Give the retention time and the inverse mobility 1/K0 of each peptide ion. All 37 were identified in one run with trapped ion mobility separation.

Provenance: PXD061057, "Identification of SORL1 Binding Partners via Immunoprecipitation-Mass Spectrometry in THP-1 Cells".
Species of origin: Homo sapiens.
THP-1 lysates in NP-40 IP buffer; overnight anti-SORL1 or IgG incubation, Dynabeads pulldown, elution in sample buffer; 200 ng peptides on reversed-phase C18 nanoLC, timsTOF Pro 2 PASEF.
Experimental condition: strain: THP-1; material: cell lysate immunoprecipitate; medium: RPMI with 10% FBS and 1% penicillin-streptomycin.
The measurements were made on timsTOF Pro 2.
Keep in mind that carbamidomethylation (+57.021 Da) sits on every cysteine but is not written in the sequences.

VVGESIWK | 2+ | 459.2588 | 33.6 min | 0.777
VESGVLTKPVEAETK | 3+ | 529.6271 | 27.0 min | 0.779
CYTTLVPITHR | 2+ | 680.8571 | 34.2 min | 0.955
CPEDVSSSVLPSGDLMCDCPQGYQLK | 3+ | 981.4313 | 56.3 min | 0.985
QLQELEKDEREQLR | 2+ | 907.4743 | 26.5 min | 1.089
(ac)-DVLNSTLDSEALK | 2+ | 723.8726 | 45.6 min | 0.983
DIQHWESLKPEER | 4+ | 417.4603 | 33.1 min | 0.729
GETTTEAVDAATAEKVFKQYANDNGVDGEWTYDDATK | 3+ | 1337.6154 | 46.5 min | 1.108
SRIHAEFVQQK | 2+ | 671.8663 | 15.8 min | 0.956
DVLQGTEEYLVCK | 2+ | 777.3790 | 50.4 min | 1.007
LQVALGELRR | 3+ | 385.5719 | 34.4 min | 0.739
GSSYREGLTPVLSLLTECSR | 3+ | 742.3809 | 49.5 min | 0.890
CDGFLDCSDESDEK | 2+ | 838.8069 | 32.1 min | 1.003
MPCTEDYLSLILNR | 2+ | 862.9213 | 65.3 min | 1.068
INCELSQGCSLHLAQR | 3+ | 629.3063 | 33.4 min | 0.911
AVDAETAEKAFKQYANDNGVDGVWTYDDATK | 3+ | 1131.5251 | 57.0 min | 1.130
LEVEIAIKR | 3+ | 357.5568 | 34.0 min | 0.710
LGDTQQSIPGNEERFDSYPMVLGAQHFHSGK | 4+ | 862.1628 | 47.0 min | 1.000
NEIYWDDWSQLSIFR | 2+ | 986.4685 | 67.3 min | 1.130
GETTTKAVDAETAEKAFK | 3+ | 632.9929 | 26.7 min | 0.887
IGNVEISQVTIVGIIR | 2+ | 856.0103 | 62.8 min | 1.065
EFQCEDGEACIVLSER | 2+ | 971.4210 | 44.6 min | 1.090
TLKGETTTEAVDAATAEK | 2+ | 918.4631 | 26.8 min | 1.130
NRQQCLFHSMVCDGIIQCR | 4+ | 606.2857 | 42.5 min | 0.832
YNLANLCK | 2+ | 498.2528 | 31.6 min | 0.822
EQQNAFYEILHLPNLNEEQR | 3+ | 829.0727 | 64.1 min | 0.927
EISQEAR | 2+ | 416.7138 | 4.8 min | 0.755
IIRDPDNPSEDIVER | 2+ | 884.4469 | 32.1 min | 1.057
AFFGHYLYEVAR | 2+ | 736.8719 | 47.9 min | 1.019
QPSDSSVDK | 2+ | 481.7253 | 3.2 min | 0.792
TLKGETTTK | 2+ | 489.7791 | 12.6 min | 0.849
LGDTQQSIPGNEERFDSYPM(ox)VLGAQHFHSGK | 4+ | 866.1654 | 44.2 min | 0.985
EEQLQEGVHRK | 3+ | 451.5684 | 10.0 min | 0.717
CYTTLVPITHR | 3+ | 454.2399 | 34.2 min | 0.763
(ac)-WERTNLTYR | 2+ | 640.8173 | 25.0 min | 0.907
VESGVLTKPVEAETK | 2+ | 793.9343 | 27.0 min | 1.053
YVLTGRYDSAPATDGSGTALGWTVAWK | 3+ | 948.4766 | 58.4 min | 0.999